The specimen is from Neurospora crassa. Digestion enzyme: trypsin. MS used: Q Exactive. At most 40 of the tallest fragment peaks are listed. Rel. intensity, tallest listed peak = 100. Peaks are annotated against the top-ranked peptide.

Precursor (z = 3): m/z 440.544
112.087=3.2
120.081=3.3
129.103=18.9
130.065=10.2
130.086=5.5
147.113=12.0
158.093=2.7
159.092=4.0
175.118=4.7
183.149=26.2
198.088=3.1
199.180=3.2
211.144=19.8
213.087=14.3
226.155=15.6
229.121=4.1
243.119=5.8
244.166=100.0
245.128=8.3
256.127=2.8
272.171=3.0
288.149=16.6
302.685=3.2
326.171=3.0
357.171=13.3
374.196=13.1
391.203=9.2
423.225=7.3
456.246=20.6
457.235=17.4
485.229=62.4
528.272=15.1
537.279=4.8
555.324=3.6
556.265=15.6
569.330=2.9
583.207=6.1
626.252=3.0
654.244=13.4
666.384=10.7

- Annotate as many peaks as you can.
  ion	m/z
y1 +K	147.11
y2 +P	244.17
y4 +PD	456.25
y5 +L	569.33
y6 +P	666.38
b2 +RM	288.15
b4 +S(ph)Q	583.21
b5 +A	654.24
y1-18	129.10
y1-17	130.09
y2-18	226.16
b3-98	357.17
b4-98	485.23
b4-98^2+	243.12
b5-98	556.27
a5	626.25
PL-28 internal	183.15
PL internal	211.14
PD internal	213.09
LPD internal	326.17
PLPD internal	423.23
immonium R-17	112.09

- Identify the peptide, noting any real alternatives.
  RMS(ph)QAPLPDPK (0.99)

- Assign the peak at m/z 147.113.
  m/z 147.113 is labelled y1, which refers to the last residue (K), charge 1+.

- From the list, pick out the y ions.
  y1, y2, y4, y5 and y6.

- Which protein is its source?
  Elongation of fatty acids protein (NCU06694, Q1K743), residues 304 to 314.